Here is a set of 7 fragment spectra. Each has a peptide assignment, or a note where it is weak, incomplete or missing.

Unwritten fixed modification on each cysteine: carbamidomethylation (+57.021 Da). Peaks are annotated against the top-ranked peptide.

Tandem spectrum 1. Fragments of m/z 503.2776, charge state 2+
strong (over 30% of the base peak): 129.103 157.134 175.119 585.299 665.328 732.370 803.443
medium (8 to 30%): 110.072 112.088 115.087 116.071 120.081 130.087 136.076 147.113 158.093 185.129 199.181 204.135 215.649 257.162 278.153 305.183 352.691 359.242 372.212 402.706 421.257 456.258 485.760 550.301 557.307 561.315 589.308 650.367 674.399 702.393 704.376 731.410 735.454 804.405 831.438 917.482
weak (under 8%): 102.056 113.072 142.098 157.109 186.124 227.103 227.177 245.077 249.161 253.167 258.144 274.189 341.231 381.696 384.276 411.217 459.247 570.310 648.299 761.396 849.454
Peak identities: 175.119 y1 +R, 274.189 y2 +V, 421.257 y3 +F, 550.301 y4 +E, 665.328 y5 +D, 411.217 y6^2 +R, 185.129 b2 +AL, 341.231 b3 +R, 456.258 b4 +D, 585.299 b5 +E, 732.370 b6 +F, 831.438 b7 +V, 157.109 y1-H2O, 158.093 y1-NH3, 257.162 y2-NH3, 648.299 y5-NH3, 804.405 y6-NH3, 402.706 y6-NH3^2, 917.482 y7-NH3, 459.247 y7-NH3^2, 157.134 a2, 557.307 a5, 704.376 a6, 803.443 a7, 245.077 internal DE, 102.056 immonium E, 112.088 immonium R-NH3, 120.081 immonium F
Assignment: ALRDEFVR
Est. probability: 99%
Modified residues: none
Calculated monoisotopic mass: 1004.5403 Da
Bond coverage: 6 of 7

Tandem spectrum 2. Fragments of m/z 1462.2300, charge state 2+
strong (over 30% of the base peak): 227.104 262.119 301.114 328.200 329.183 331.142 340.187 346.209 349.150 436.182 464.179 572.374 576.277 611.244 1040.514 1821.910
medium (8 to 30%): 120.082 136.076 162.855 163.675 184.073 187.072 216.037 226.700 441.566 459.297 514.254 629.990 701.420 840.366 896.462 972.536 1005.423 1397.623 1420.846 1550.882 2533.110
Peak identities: 346.209 y3 +QAK, 459.297 y4 +I, 572.374 y5 +L, 701.420 y6 +E, 972.536 y9 +GDV, 187.072 b2 +DA, 301.114 b3 +N, 464.179 b4 +Y, 611.244 b5 +F, 328.200 y3-H2O, 329.183 y3-NH3, 436.182 a4, 349.150 internal ANY, 120.082 immonium F, 136.076 immonium Y
Assignment: DANYFVEGDASVATIDAVLGDVELIQAK
Est. probability: 90%
Modified residues: none
Calculated monoisotopic mass: 2922.4498 Da
Bond coverage: 9 of 27

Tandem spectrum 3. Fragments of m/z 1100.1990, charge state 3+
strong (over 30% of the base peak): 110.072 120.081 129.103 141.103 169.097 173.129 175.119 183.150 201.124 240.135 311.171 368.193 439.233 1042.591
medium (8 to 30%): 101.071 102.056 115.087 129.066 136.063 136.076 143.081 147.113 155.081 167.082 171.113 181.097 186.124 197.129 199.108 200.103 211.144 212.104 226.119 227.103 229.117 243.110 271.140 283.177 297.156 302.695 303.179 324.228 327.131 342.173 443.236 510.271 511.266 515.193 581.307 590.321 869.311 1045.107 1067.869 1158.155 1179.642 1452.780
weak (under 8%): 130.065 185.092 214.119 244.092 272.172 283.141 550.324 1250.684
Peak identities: 175.119 y1 +R, 303.179 y2 +Q, 590.321 y5 +STV, 1042.591 y9, 1179.642 y10 +H, 1250.684 y11 +A, 1452.780 y13 +TT, 1045.107 y19^2, 1158.155 y21^2 +PE, 515.193 b5-H3PO4, 101.071 immonium Q, 102.056 immonium E, 110.072 immonium H
Assignment: GMT[Phospho]DQNQEPEPLLSLITTAHPIIESTVQR
Est. probability: 90%
Modified residues: phosphorylation on T3
Calculated monoisotopic mass: 3297.5952 Da
Bond coverage: 9 of 28

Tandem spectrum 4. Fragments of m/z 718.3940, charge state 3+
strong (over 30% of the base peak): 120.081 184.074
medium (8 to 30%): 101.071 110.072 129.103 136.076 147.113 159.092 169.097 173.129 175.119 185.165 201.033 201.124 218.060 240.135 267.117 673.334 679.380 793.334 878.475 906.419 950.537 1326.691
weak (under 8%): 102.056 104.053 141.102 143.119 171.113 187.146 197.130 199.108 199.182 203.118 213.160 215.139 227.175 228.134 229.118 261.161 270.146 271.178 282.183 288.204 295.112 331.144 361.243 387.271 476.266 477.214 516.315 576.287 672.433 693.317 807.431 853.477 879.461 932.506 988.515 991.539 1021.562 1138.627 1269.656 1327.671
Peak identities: 147.113 y1 +K, 361.243 y3 +TL, 853.477 y7, 950.537 y8 +P, 1021.562 y9 +A, 295.112 b2 +M[Oxidation]F, 576.287 b5 +PAI, 793.334 b7 +CG, 906.419 b8 +I, 129.103 y1-H2O, 267.117 a2, 104.053 immonium M, 120.081 immonium F
Assignment: M[Oxidation]FPAICGILLAPTMFLTLK
Est. probability: 99%
Modified residues: oxidation on M1
Calculated monoisotopic mass: 2152.1498 Da
Bond coverage: 9 of 18

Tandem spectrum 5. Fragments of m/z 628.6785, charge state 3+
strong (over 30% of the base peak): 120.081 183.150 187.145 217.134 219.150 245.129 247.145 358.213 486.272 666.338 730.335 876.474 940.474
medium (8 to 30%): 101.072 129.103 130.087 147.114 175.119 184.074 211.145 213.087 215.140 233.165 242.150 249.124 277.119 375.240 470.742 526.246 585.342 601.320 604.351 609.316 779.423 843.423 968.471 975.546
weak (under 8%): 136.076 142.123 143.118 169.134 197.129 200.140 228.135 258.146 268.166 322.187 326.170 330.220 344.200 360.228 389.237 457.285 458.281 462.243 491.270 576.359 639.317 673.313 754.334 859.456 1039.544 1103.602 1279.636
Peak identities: 175.119 y1 +R, 322.187 y2 +F, 526.246 y4 +GM[Oxidation], 673.313 y5 +F, 730.335 y6 +G, 843.423 y7 +I, 940.474 y8 +P, 470.742 y8^2, 1039.544 y9 +V, 247.145 b2 +VF, 360.228 b3 +I, 457.285 b4 +P, 604.351 b5 +F, 609.316 y5-CH4SO, 666.338 y6-CH4SO, 779.423 y7-CH4SO, 876.474 y8-CH4SO, 975.546 y9-CH4SO, 1103.602 y10-CH4SO, 219.150 a2, 576.359 a5, 268.166 internal PIG, 358.213 internal FIP, 486.272 internal PFIQ, 585.342 internal PFIQV, 101.072 immonium Q, 120.081 immonium F
Assignment: VFIPFIQVPIGFGM[Oxidation]FR
Est. probability: 99%
Modified residues: oxidation on M14
Calculated monoisotopic mass: 1883.0168 Da
Bond coverage: 12 of 15

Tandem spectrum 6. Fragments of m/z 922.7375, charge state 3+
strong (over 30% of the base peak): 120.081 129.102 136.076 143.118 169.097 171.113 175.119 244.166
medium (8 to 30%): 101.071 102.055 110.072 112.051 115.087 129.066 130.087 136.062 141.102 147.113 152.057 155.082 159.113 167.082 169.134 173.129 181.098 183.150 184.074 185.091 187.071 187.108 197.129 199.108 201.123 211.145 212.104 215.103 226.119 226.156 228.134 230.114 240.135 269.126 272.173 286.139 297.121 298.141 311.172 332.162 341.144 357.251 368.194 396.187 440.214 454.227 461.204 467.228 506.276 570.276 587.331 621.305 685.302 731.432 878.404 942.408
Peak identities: 175.119 y1 +R, 212.104 y3^2 +M[Oxidation]T, 570.276 y4 +F, 685.302 y5 +D, 942.408 y7 +QE, 215.103 b2 +VD, 286.139 b3 +A, 506.276 y4-CH4SO, 878.404 y7-CH4SO, 440.214 b5-H2O, 187.108 a2, 101.071 immonium Q, 102.055 immonium E, 120.081 immonium F, 136.076 immonium Y
Assignment: VDAATLPAY[Phospho]EAGSVAEAQQEDFM[Oxidation]TR
Est. probability: 55%
Alternatives: VDAATLPAYEAGS[Phospho]VAEAQQEDFM[Oxidation]TR 20%; VDAAT[Phospho]LPAYEAGSVAEAQQEDFM[Oxidation]TR 15%
The fragments leave the site open.

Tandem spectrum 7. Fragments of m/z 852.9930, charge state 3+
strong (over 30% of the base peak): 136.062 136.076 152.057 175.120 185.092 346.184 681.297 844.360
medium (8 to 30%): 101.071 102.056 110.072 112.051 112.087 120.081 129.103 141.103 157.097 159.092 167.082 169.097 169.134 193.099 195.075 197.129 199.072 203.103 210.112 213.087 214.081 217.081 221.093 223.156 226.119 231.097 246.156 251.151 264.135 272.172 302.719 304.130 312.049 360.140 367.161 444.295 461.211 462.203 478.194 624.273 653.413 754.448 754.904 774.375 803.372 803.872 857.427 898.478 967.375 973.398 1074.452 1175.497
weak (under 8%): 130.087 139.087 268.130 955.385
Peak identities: 175.120 y1 +R, 346.184 y3 +GN, 461.211 y4 +D, 624.273 y5 +Y, 681.297 y6 +G, 844.360 y7 +Y, 973.398 y8 +E, 1074.452 y9 +T, 1175.497 y10 +T, 304.130 y5-NH3^2, 955.385 y8-H2O, 214.081 b3-H2O, 478.194 b5-H3PO4, 967.375 b10-H3PO4, 185.092 internal PD-CO, 193.099 internal GY-CO, 199.072 internal SE-H2O, 203.103 internal TT, 213.087 internal PD, 217.081 internal SE, 221.093 internal GY, 231.097 internal ET, 102.056 immonium E, 112.087 immonium R-NH3, 136.076 immonium Y
Assignment: SSGYT[Phospho]PDGGYSETTTEYGYDGNR
Est. probability: 50%
Alternatives: S[Phospho]SGYTPDGGYSETTTEYGYDGNR 20%; SS[Phospho]GYTPDGGYSETTTEYGYDGNR 15%; SSGYTPDGGYS[Phospho]ETTTEYGYDGNR 10%
The fragments leave the site open.

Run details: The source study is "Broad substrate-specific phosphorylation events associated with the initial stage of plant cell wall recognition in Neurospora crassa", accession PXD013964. The sample under study is from Neurospora crassa. Protease used: trypsin. For these measurements the instrument was Q Exactive.